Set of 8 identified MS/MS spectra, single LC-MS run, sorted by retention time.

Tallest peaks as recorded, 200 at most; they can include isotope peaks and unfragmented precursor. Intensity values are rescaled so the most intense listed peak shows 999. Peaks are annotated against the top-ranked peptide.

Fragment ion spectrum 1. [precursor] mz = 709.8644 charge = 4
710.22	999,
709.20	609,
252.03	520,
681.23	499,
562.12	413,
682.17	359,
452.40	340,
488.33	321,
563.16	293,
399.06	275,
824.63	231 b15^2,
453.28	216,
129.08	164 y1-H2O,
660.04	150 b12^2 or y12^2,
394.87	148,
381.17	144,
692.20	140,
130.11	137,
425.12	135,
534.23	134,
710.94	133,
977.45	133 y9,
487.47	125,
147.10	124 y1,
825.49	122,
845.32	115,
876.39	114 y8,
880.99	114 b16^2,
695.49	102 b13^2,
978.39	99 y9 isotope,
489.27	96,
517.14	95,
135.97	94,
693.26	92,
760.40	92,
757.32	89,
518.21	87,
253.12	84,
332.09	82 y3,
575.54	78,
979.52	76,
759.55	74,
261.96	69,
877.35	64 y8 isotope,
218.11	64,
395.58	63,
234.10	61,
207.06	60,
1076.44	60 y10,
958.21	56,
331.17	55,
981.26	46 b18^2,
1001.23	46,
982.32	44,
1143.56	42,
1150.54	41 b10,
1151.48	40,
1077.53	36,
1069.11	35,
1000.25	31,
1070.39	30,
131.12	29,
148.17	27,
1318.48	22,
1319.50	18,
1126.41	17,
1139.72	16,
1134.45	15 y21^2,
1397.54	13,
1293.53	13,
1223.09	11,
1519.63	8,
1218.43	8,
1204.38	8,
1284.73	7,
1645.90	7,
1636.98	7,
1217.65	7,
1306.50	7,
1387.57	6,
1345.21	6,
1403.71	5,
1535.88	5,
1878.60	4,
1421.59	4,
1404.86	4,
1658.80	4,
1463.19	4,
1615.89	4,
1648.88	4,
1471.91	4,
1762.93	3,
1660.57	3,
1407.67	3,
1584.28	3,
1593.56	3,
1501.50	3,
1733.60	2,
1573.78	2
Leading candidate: VKQVDLHSDQPAAEELVTSEQSLGQK, probability 0.99
Modifications: none; Calculated mass: 2835.4250 Da; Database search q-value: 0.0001

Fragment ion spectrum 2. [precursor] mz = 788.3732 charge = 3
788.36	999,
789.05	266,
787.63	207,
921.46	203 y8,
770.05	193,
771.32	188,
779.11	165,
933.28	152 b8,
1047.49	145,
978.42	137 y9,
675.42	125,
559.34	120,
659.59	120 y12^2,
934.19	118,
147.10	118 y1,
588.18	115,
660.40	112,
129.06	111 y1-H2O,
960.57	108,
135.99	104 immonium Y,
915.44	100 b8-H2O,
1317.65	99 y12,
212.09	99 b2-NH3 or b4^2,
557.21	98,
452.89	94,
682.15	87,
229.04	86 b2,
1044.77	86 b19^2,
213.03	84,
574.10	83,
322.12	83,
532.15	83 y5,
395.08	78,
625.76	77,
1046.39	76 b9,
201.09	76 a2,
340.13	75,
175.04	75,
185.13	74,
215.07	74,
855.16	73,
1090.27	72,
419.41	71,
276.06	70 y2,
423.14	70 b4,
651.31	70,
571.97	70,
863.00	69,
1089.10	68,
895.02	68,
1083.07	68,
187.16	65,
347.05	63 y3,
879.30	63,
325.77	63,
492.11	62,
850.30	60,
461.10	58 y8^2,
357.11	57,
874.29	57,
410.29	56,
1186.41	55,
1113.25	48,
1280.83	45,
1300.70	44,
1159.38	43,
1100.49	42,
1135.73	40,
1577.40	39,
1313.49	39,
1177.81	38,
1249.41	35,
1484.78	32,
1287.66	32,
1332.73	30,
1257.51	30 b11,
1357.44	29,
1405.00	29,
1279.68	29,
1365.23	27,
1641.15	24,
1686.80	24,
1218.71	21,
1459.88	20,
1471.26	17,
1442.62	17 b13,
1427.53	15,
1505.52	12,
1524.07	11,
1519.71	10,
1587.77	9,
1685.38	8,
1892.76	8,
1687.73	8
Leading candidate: NNGHSLYFLPNQGPEYGQAEK, probability 0.99
Modifications: none; Calculated mass: 2362.0978 Da; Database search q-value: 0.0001; Organism: Xenopus laevis

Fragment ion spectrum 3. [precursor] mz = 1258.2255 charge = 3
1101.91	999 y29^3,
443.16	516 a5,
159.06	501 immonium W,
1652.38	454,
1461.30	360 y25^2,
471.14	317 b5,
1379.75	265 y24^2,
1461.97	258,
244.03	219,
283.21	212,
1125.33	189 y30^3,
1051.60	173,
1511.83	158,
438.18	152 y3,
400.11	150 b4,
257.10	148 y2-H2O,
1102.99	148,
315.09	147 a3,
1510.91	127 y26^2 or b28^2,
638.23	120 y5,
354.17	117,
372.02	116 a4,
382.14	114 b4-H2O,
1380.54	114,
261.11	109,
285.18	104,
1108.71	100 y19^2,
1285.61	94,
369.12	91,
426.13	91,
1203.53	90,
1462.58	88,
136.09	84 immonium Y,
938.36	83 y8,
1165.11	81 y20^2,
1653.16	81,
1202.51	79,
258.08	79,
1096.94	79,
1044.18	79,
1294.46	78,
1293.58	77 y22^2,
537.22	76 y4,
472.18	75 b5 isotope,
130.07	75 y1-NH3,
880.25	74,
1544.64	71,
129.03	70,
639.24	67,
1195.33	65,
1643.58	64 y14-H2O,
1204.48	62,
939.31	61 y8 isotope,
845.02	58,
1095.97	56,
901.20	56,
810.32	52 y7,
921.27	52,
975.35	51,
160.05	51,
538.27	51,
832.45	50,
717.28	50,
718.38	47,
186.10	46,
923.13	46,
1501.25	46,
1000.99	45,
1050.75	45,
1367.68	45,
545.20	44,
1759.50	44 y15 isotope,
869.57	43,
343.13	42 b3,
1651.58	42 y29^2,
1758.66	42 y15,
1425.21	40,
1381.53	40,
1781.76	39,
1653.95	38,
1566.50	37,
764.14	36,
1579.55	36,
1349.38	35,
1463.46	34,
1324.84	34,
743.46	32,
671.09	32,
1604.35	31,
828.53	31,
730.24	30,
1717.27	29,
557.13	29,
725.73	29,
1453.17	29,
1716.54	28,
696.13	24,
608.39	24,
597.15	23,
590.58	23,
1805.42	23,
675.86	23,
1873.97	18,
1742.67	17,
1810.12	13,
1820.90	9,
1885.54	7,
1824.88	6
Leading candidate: GVWGAPGQVYGDQELDARDPNYDESDQGDTVYQK, probability 0.98
Modifications: none; Calculated mass: 3771.6561 Da; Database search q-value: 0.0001

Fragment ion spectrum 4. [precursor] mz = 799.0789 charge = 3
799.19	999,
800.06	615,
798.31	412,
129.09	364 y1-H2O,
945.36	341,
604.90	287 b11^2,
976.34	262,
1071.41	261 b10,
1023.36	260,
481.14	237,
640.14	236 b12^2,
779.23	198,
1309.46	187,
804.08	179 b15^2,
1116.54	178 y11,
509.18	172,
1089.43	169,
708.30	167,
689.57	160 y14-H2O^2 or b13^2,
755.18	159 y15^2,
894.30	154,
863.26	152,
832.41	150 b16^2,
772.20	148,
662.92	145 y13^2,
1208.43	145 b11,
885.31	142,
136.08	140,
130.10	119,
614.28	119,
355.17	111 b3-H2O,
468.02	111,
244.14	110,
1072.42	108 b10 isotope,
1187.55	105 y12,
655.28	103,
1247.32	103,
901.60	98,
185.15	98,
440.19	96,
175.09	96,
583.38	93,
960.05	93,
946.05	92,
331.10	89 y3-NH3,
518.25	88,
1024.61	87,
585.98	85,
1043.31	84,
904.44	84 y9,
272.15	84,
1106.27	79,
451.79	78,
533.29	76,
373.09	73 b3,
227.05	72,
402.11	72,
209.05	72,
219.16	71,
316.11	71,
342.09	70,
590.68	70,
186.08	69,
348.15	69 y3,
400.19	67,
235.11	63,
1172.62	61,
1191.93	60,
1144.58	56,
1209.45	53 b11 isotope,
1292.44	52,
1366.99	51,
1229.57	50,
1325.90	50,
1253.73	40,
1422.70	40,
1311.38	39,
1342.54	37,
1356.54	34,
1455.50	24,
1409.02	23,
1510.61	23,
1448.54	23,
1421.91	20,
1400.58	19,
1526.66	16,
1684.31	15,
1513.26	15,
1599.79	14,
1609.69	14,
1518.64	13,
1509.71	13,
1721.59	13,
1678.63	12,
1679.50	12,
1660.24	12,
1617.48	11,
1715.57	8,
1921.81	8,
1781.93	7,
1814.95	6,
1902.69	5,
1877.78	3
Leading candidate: DTRPSSENLAHAVIDGVTALNSK, probability 0.90
Modifications: none; Calculated mass: 2394.2139 Da; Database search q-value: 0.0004

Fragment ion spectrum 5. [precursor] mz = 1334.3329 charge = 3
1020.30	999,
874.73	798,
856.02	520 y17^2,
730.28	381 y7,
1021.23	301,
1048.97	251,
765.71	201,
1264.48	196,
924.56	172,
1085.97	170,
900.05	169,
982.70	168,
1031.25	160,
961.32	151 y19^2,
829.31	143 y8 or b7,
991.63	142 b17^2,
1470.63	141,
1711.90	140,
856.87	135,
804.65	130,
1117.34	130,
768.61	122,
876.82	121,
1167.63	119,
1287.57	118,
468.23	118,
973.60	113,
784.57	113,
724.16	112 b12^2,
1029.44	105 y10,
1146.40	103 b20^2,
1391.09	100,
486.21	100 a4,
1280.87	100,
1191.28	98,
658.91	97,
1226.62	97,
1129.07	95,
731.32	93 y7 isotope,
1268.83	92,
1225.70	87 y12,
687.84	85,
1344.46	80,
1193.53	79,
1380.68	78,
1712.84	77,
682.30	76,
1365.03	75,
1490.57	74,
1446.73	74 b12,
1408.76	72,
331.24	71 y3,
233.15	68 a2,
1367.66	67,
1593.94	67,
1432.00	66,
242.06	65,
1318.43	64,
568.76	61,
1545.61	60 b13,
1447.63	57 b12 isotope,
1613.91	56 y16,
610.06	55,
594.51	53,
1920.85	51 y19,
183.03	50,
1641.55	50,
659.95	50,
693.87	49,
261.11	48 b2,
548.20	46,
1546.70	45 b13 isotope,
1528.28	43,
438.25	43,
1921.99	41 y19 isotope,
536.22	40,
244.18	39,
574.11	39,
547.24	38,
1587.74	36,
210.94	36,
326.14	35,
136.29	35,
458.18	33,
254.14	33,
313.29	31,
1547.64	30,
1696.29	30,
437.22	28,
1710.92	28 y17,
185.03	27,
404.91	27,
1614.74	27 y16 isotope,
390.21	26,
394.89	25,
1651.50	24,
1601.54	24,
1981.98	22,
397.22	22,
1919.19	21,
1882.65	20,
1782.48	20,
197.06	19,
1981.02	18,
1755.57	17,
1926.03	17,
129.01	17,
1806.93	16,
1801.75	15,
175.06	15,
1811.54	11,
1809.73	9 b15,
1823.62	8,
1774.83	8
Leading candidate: FIPREEGPYEVEVTYDGVPIPGSPFPVEAVPSTNPSK, probability 0.90
Modifications: none; Calculated mass: 3999.9782 Da; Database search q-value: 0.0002

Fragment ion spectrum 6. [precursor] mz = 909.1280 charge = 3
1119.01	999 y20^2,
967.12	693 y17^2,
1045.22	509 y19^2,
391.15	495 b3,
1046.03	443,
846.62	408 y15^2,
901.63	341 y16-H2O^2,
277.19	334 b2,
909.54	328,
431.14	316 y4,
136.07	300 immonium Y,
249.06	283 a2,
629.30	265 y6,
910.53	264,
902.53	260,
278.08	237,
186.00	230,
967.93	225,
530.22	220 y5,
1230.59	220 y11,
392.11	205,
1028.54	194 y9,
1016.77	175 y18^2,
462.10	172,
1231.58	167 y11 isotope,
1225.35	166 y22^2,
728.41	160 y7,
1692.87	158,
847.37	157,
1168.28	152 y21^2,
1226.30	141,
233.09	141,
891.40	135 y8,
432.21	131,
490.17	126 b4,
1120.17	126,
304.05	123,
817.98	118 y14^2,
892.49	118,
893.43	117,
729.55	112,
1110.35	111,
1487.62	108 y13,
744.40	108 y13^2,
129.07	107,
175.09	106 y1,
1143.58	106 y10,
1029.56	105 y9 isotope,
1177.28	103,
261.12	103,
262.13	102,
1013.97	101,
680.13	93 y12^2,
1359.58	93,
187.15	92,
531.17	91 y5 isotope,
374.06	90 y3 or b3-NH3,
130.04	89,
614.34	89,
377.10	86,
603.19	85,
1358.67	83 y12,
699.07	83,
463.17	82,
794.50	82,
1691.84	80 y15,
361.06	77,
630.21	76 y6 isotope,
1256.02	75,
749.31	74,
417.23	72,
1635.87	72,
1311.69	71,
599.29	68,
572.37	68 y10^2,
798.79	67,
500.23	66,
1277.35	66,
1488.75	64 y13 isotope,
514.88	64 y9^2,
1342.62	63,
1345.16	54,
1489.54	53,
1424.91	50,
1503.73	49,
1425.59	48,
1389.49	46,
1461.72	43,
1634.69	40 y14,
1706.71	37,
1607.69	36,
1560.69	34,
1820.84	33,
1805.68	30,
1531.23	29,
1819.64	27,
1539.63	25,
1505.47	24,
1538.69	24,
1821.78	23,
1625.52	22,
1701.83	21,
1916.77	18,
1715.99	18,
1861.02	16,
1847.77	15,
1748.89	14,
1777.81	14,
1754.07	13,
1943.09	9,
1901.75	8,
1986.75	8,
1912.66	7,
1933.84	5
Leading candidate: IYNVFGVIQGFEQSDHYVVVGAQR, probability 0.99
Modifications: none; Calculated mass: 2724.3660 Da; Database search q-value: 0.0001; Organism: Xenopus laevis

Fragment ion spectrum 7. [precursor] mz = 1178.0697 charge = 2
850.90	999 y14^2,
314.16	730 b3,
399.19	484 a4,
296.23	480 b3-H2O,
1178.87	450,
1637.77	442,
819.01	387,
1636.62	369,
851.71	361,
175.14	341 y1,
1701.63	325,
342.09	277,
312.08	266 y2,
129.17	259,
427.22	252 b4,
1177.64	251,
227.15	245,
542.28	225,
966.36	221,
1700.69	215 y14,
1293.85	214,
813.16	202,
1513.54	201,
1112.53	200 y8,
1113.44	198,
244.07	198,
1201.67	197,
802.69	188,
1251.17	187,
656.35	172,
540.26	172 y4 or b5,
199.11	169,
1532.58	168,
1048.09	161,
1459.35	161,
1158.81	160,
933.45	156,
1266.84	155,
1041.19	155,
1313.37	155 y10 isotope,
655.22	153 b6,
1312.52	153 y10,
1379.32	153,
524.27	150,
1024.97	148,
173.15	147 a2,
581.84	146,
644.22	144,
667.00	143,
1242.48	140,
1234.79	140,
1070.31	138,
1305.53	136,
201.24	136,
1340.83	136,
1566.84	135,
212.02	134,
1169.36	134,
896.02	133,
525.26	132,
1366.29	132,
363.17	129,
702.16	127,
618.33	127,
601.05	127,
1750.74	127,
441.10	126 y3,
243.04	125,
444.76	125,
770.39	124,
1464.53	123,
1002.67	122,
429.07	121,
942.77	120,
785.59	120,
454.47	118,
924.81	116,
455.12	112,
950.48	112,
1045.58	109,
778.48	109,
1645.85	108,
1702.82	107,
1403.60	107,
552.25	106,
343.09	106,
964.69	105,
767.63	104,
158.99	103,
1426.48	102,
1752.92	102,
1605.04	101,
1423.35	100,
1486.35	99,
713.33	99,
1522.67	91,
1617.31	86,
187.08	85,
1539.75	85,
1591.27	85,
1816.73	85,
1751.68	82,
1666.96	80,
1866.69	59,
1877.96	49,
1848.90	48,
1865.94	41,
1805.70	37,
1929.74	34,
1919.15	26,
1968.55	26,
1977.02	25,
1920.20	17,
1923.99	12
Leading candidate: ISLLLDPGSFAEYDM[+15.9949]FVEHR, probability 0.99
Modifications: oxidation on M15; Calculated mass: 2354.1253 Da; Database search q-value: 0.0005

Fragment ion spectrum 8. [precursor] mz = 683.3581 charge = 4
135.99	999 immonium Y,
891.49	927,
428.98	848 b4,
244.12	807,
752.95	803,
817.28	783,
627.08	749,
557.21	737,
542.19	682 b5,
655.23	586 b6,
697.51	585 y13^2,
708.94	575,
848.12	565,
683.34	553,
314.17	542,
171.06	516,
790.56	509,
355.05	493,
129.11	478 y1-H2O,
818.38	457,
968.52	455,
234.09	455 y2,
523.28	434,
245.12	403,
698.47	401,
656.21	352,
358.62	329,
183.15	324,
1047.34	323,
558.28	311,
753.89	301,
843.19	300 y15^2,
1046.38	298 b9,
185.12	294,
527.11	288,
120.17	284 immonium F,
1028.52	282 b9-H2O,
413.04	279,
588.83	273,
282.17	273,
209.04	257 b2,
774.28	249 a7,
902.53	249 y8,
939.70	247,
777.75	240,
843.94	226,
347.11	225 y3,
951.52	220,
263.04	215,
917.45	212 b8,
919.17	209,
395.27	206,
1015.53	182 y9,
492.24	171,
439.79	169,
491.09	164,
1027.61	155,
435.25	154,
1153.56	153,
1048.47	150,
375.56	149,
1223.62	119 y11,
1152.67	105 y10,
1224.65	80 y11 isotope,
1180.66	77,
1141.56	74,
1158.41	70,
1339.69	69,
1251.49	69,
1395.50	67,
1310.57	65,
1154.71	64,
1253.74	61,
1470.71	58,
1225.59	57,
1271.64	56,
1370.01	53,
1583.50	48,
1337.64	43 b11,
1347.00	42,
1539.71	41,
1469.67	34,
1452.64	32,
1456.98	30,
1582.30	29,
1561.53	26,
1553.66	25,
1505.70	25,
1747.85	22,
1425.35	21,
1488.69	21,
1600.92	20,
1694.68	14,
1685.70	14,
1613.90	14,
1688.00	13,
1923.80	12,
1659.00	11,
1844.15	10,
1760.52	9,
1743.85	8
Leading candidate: AHYGLLFDEYQGLAHLEALELLSK, probability 0.99
Modifications: none; Calculated mass: 2729.4065 Da; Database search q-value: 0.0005

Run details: The sample was taken from Xenopus laevis. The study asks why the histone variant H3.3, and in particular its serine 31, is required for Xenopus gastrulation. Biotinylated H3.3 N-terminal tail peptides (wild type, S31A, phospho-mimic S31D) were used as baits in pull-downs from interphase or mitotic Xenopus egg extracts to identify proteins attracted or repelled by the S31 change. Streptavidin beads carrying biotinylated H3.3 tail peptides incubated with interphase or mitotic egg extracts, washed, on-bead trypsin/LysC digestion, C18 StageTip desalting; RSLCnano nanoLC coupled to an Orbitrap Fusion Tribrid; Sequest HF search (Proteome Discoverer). Experimental condition: material: egg extract; extract: biotinylated H3.3 N-terminal tail peptide pull-down, streptavidin beads. Proteolysis was carried out with trypsin. Fragmentation | HCD. Fragment tolerance: 0.5 m/z.